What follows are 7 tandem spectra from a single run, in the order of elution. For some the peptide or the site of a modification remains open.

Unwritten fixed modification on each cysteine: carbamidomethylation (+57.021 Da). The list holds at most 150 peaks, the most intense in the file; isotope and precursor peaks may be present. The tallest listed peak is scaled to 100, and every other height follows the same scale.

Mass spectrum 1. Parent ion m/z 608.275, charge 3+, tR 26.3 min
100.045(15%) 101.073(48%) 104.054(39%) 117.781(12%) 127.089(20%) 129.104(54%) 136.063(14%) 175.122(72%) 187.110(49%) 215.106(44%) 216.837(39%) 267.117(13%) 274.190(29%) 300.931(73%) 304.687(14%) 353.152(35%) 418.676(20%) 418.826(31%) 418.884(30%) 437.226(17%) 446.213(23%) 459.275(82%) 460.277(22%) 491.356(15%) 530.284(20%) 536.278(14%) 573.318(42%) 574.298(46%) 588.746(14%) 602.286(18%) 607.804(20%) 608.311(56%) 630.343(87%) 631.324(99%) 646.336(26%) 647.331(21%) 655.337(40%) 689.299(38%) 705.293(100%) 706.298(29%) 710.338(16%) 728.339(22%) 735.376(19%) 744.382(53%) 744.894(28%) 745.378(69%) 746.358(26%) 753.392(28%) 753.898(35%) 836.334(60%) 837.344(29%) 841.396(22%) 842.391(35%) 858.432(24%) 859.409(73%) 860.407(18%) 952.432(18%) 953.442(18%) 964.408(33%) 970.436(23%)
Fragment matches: [(175.122, "y1"), (274.190, "y2"), (459.275, "y4"), (574.298, "y5"), (631.324, "y6"), (745.378, "y7"), (859.409, "y8"), (446.213, "b4"), (689.299, "b6"), (836.334, "b7"), (418.676, "b7++"), (964.408, "b8"), (728.339, "y7-NH3"), (842.391, "y8-NH3"), (970.436, "y9-NH3"), (101.073, "imm Q"), (104.054, "imm M"), (460.277, "y4 13C"), (837.344, "b7 13C"), (860.407, "y8 13C")]
Interpretation: KGEMQDM[+15.9949]QNNGN[+0.9840]GQVR [doubtful]

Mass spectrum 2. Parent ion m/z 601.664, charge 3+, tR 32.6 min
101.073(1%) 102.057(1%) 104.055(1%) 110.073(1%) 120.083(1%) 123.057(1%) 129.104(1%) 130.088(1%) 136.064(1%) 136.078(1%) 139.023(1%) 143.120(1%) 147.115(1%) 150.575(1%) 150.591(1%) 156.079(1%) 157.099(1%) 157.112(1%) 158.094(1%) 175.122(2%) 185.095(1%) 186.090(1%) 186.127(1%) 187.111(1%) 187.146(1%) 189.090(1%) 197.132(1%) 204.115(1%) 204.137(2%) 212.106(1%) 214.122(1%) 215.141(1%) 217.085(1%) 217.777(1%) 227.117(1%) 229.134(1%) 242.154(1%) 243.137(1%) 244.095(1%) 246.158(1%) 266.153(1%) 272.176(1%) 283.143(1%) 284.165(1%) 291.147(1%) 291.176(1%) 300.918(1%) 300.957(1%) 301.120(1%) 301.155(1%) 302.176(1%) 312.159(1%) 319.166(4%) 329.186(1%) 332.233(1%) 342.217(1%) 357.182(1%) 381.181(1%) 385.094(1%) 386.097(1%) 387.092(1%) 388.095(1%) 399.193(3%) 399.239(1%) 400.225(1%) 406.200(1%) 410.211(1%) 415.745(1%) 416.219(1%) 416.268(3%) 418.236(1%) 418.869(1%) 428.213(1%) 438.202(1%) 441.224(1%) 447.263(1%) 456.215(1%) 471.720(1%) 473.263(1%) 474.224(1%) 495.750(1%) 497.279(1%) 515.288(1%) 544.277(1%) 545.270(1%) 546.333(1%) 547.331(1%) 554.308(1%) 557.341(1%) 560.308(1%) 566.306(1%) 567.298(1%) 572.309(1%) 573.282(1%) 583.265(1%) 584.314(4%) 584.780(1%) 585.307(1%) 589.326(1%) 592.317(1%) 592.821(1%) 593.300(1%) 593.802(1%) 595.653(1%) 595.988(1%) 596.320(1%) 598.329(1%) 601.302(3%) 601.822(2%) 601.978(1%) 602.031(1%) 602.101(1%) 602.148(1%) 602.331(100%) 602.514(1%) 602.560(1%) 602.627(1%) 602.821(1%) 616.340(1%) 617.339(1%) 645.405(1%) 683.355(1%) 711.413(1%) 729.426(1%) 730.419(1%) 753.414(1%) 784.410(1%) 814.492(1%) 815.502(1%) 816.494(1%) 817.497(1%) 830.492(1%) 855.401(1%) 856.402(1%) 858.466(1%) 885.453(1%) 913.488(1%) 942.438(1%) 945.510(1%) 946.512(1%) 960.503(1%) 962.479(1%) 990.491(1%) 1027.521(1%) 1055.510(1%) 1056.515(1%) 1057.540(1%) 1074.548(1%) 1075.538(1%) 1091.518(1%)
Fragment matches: [(147.115, "y1"), (332.233, "y3"), (447.263, "y4"), (546.333, "y5"), (645.405, "y6"), (830.492, "y8"), (415.745, "y8++"), (945.510, "y9"), (473.263, "y9++"), (1074.548, "y10"), (186.127, "b2"), (416.219, "b4"), (515.288, "b5"), (616.340, "b6"), (729.426, "b7"), (858.466, "b8"), (129.104, "y1-H2O"), (130.088, "y1-NH3"), (1057.540, "y10-NH3"), (399.193, "b4-NH3"), (497.279, "b5-H2O"), (598.329, "b6-H2O"), (711.413, "b7-H2O"), (595.653, "precursor-H2O+++"), (284.165, "TVT-H2O internal"), (301.120, "N[+0.9840]GQ internal"), (301.155, "DGK internal"), (302.176, "TVT internal"), (400.225, "VDGK internal"), (101.073, "imm Q"), (102.057, "imm E"), (547.331, "y5 13C"), (595.988, "precursor-H2O+++ 13C"), (596.320, "precursor-H2O+++ 13C2"), (617.339, "b6 13C"), (946.512, "y9 13C")]
Interpretation: KGETVTLEN[+0.9840]GQVVDGKK [confident]
Molecular formula: C76H131N21O29
Protein match: Ribonuclease Z (rnz, A0A2R8A0D5)

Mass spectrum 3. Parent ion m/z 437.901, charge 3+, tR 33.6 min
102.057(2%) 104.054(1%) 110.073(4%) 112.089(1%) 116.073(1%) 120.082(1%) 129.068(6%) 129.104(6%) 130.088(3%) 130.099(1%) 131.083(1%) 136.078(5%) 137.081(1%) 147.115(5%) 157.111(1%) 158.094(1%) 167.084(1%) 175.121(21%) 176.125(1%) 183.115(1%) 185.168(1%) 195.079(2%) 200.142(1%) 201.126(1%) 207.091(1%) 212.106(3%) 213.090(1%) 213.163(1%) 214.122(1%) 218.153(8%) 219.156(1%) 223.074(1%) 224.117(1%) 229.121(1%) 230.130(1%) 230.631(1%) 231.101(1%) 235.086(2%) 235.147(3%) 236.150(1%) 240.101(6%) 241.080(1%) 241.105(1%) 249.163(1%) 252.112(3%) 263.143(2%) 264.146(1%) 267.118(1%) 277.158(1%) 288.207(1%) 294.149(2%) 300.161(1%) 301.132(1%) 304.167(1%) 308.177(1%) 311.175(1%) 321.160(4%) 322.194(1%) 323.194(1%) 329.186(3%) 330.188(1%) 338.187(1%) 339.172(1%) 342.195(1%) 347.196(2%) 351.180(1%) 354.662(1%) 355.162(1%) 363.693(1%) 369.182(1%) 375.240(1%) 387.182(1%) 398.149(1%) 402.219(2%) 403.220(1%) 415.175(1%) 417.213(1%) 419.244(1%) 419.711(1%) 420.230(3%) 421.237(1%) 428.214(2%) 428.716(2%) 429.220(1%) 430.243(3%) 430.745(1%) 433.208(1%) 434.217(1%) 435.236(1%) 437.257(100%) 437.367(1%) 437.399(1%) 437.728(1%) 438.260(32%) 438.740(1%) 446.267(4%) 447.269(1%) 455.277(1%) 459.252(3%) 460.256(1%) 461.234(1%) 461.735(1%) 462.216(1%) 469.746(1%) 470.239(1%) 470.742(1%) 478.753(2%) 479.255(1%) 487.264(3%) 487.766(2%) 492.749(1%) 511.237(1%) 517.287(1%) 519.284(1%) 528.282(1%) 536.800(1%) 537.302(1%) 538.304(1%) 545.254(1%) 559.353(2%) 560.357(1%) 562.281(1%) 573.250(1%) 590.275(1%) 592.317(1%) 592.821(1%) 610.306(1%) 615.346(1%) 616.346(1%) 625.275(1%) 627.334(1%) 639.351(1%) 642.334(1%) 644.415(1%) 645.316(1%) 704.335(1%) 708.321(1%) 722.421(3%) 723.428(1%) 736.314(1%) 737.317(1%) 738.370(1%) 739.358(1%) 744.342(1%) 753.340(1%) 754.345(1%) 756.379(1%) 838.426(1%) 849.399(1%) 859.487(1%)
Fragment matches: [(147.115, "y1"), (218.153, "y2"), (347.196, "y3"), (446.267, "y4"), (559.353, "y5"), (722.421, "y6"), (859.487, "y7"), (430.243, "y7++"), (487.264, "y8++"), (536.800, "y9++"), (240.101, "b2"), (339.172, "b3"), (590.275, "b5"), (753.340, "b6"), (129.104, "y1-H2O"), (130.088, "y1-NH3"), (200.142, "y2-H2O"), (201.126, "y2-NH3"), (329.186, "y3-H2O"), (478.753, "y8-NH3++"), (528.282, "y9-NH3++"), (592.317, "y10-NH3++"), (223.074, "b2-NH3"), (321.160, "b3-H2O"), (573.250, "b5-NH3"), (736.314, "b6-NH3"), (849.399, "b7-NH3"), (212.106, "a2"), (311.175, "a3"), (562.281, "a5"), (185.168, "LV-CO internal"), (213.163, "LV internal"), (214.122, "VN internal"), (224.117, "NH-CO internal"), (229.121, "VE internal"), (249.163, "YL-CO internal"), (252.112, "NH internal"), (277.158, "YL internal"), (300.161, "VEA internal"), (301.132, "HY internal"), (351.180, "VNH internal"), (415.175, "NHY internal"), (102.057, "imm E"), (110.073, "imm H"), (136.078, "imm Y"), (137.081, "imm Y 13C"), (219.156, "y2 13C"), (241.105, "b2 13C"), (330.188, "y3-H2O 13C"), (430.745, "y7++ 13C"), (447.269, "y4 13C"), (479.255, "y8-NH3++ 13C"), (487.766, "y8++ 13C"), (537.302, "y9++ 13C"), (560.357, "y5 13C"), (592.821, "y10-NH3++ 13C"), (723.428, "y6 13C"), (737.317, "b6-NH3 13C"), (754.345, "b6 13C")]
Interpretation: [-18.0106]-EQVNHYLVEAK [leaning]

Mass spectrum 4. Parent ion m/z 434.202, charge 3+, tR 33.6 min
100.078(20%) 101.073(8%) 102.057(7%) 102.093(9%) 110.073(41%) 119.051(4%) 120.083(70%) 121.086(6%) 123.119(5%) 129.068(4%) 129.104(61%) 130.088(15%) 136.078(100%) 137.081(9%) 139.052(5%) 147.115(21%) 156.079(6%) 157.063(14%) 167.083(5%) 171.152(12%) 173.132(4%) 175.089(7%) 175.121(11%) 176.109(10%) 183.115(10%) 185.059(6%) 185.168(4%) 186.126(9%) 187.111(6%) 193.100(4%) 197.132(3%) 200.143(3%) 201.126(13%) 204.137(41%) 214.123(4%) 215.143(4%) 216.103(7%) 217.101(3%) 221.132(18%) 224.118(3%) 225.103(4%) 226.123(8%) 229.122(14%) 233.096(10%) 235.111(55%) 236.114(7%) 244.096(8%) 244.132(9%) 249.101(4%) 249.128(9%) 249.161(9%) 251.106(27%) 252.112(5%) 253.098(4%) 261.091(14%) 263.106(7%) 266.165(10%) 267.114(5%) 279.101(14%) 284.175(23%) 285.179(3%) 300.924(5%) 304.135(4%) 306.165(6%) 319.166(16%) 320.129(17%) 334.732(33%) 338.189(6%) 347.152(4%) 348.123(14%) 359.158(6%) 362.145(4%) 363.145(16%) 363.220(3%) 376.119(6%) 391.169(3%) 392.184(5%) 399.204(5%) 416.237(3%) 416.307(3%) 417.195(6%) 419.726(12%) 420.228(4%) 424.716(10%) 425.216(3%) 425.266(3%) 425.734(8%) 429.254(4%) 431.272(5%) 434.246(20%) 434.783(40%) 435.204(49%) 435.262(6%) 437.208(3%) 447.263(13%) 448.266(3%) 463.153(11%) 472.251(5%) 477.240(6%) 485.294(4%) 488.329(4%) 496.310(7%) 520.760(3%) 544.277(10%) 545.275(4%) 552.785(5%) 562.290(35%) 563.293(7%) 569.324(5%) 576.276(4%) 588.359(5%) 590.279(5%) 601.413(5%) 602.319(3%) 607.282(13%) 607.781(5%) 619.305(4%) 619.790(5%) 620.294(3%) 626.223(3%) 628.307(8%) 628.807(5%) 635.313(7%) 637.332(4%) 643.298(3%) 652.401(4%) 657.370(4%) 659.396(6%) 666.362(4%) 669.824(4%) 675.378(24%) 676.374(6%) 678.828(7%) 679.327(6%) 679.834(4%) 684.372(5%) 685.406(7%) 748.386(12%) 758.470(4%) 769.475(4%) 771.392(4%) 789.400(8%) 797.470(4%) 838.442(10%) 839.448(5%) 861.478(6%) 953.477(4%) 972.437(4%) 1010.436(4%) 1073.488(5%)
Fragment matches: [(147.115, "y1"), (204.137, "y2"), (319.166, "y3"), (447.263, "y4"), (562.290, "y5"), (675.378, "y6"), (338.189, "y6++"), (838.442, "y7"), (419.726, "y7++"), (953.477, "y8"), (477.240, "y8++"), (607.282, "y10++"), (185.059, "b2"), (348.123, "b3"), (463.153, "b4"), (626.223, "b5"), (129.104, "y1-H2O"), (130.088, "y1-NH3"), (186.126, "y2-H2O"), (187.111, "y2-NH3"), (429.254, "y4-H2O"), (544.277, "y5-H2O"), (657.370, "y6-H2O"), (157.063, "a2"), (320.129, "a3"), (359.158, "DKD internal"), (376.119, "D[-18.0106]YD internal"), (392.184, "DYL internal"), (136.078, "imm Y"), (137.081, "imm Y 13C"), (420.228, "y7++ 13C"), (448.266, "y4 13C"), (563.293, "y5 13C"), (607.781, "y10++ 13C"), (839.448, "y7 13C")]
Interpretation: SD[-18.0106]YDYLDKDGK [leaning] / S[-18.0106]DYDYLDKDGK [doubtful]

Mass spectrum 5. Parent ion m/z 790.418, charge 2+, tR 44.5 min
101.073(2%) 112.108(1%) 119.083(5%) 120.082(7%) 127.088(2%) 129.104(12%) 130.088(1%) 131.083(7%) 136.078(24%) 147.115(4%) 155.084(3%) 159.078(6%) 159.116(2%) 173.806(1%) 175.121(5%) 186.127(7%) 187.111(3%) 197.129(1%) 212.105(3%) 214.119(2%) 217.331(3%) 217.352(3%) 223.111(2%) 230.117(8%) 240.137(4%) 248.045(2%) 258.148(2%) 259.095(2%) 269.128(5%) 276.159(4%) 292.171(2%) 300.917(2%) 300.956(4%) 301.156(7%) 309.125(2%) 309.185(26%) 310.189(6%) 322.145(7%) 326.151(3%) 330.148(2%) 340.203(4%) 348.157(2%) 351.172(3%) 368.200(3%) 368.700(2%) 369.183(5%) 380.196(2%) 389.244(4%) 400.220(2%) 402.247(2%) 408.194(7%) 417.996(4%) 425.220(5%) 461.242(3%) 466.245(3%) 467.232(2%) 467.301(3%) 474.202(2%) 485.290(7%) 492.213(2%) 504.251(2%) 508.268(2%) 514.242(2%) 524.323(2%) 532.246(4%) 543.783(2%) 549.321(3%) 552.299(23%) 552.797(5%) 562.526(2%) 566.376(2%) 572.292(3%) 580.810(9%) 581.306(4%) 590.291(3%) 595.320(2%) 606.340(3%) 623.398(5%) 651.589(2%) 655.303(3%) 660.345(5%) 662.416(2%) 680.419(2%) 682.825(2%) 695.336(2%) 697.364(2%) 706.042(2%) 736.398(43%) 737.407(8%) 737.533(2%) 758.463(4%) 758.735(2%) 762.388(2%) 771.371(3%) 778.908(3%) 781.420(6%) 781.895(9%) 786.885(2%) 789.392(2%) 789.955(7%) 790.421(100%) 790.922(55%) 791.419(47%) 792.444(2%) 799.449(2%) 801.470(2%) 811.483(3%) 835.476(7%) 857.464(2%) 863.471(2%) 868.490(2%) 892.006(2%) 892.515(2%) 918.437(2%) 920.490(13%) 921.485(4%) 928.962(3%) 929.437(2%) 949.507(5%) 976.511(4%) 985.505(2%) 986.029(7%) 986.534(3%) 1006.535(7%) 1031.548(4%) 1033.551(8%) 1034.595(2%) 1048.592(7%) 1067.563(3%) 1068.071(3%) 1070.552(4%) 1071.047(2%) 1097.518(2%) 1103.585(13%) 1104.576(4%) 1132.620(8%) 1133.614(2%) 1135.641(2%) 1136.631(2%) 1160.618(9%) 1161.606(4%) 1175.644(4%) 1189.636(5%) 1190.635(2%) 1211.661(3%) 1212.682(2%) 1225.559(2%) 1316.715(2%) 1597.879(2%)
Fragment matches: none
Interpretation: unassigned

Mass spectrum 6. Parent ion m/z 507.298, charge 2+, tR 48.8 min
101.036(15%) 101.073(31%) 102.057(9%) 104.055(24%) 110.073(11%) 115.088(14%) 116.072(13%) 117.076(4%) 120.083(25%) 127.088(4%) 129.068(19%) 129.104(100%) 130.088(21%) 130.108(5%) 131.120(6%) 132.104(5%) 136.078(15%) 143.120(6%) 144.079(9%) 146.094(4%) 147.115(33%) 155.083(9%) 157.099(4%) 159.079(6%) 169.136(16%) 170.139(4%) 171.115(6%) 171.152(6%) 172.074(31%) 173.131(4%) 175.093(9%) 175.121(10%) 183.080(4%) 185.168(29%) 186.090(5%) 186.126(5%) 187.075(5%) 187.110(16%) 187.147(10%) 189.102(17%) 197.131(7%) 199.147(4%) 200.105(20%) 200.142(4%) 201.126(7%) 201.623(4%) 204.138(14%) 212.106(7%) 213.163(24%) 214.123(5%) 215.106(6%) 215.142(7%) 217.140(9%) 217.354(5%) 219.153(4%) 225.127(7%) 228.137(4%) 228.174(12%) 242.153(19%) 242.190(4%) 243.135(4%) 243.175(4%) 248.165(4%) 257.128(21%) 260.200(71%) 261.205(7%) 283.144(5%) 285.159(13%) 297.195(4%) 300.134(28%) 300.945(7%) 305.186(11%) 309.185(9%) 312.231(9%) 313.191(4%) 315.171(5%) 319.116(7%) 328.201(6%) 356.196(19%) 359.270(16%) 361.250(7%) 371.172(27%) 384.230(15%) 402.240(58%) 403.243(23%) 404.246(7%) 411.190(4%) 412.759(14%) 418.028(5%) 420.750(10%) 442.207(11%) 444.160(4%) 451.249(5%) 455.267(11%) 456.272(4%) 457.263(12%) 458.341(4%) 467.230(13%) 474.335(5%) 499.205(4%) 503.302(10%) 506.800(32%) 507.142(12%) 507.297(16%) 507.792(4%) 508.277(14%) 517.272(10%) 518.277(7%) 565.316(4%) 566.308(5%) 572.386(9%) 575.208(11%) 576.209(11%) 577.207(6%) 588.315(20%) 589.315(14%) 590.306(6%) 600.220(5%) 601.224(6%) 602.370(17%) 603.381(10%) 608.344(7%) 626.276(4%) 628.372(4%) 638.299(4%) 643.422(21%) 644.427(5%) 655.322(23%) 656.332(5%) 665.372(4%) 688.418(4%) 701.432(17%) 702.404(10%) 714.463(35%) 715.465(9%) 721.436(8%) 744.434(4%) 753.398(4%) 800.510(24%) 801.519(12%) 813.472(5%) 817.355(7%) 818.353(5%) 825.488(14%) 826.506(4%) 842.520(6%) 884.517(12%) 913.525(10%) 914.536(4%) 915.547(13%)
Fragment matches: [(132.104, "y1"), (260.200, "y2"), (359.270, "y3"), (458.341, "y4"), (572.386, "y5"), (643.422, "y6"), (714.463, "y7"), (842.520, "y8"), (101.036, "b1"), (172.074, "b2"), (300.134, "b3"), (371.172, "b4"), (442.207, "b5"), (655.322, "b7"), (242.190, "y2-H2O"), (243.175, "y2-NH3"), (825.488, "y8-NH3"), (638.299, "b7-NH3"), (144.079, "a2"), (507.297, "precursor++"), (257.128, "AAN internal"), (285.159, "ANV internal"), (313.191, "NVV internal"), (356.196, "AANV internal"), (384.230, "ANVV internal"), (101.073, "imm Q"), (261.205, "y2 13C"), (644.427, "y6 13C"), (715.465, "y7 13C")]
Interpretation: [+43.0058]-GAQAANVVKL [fairly confident]
Molecular formula: C43H76N14O14

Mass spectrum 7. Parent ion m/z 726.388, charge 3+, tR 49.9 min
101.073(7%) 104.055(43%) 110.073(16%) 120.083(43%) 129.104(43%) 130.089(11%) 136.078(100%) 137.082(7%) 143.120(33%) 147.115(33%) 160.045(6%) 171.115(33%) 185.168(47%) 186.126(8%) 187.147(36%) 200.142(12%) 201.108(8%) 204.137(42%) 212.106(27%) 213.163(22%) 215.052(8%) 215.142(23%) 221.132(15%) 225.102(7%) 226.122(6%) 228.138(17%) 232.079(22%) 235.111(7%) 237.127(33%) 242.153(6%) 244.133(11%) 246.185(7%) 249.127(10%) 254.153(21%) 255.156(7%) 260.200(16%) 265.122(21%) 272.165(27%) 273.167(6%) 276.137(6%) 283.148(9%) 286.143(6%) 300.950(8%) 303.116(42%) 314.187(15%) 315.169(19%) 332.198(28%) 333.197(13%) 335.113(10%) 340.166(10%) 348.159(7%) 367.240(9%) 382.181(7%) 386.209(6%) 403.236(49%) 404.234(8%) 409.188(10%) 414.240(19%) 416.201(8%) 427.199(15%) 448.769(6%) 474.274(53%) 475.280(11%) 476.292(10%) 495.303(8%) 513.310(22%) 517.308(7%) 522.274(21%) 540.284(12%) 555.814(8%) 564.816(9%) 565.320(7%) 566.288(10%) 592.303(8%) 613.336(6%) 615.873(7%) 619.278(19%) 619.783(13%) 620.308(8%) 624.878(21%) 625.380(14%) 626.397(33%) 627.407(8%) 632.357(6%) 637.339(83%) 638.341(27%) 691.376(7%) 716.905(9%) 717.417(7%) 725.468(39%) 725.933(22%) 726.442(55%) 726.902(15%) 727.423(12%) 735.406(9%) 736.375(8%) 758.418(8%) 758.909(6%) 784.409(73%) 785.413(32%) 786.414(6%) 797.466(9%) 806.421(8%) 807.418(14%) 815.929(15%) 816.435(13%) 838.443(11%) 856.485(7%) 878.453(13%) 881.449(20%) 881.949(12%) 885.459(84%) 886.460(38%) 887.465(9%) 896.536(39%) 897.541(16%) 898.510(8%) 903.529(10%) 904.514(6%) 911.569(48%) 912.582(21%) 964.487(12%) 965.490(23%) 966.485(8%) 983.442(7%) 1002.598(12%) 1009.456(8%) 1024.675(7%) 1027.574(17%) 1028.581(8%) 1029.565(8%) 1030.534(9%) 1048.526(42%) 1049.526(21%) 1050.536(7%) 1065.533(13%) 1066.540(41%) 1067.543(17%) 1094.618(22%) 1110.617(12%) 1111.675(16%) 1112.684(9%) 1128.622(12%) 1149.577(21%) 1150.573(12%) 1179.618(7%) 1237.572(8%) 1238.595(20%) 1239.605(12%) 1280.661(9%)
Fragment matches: [(147.115, "y1"), (204.137, "y2"), (332.198, "y3"), (403.236, "y4"), (474.274, "y5"), (637.339, "y6"), (784.409, "y7"), (885.459, "y8"), (1048.526, "y9"), (1149.577, "y10"), (171.115, "b2"), (286.143, "b3"), (414.240, "b4"), (513.310, "b5"), (626.397, "b6"), (896.536, "b10"), (448.769, "b10++"), (1027.574, "b11"), (1128.622, "b12"), (564.816, "b12++"), (129.104, "y1-H2O"), (130.089, "y1-NH3"), (186.126, "y2-H2O"), (314.187, "y3-H2O"), (315.169, "y3-NH3"), (386.209, "y4-NH3"), (620.308, "y6-NH3"), (566.288, "y10-H2O++"), (495.303, "b5-H2O"), (1110.617, "b12-H2O"), (555.814, "b12-H2O++"), (878.453, "b17-H2O++"), (143.120, "a2"), (185.168, "VL-CO internal"), (213.163, "VL internal"), (221.132, "TF-CO internal"), (235.111, "YA internal"), (237.127, "TY-CO internal"), (244.133, "DK internal"), (249.127, "TF internal"), (265.122, "TY internal"), (303.116, "GGGM internal"), (382.181, "FYA internal"), (101.073, "imm Q"), (104.055, "imm M"), (120.083, "imm F"), (136.078, "imm Y"), (137.082, "imm Y 13C"), (475.280, "y5 13C"), (565.320, "b12++ 13C"), (638.341, "y6 13C"), (785.413, "y7 13C"), (786.414, "y7 13C2"), (886.460, "y8 13C"), (887.465, "y8 13C2"), (897.541, "b10 13C"), (1028.581, "b11 13C"), (1049.526, "y9 13C"), (1050.536, "y9 13C2"), (1150.573, "y10 13C")]
Interpretation: VADKVLVGGGMTYTFYAAQGK at M+1 [confident]
Molecular formula: C99H154N24O29S
Protein match: Phosphoglycerate kinase (pgk, A0A5F0N648)

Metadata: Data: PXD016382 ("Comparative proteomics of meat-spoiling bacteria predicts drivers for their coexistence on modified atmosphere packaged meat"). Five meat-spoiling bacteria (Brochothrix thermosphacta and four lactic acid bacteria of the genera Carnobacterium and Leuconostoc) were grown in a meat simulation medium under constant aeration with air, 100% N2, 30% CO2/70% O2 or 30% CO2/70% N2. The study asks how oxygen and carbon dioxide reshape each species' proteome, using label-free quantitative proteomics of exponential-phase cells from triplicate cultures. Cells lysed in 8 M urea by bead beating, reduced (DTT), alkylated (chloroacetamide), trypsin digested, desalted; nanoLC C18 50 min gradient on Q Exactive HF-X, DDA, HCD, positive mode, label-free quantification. Recorded for this sample: material: bacterial cells; medium: meat simulation medium; time: exponential growth phase. The proteins had been digested by trypsin. Data were collected with HCD fragmentation on Q Exactive HF-X.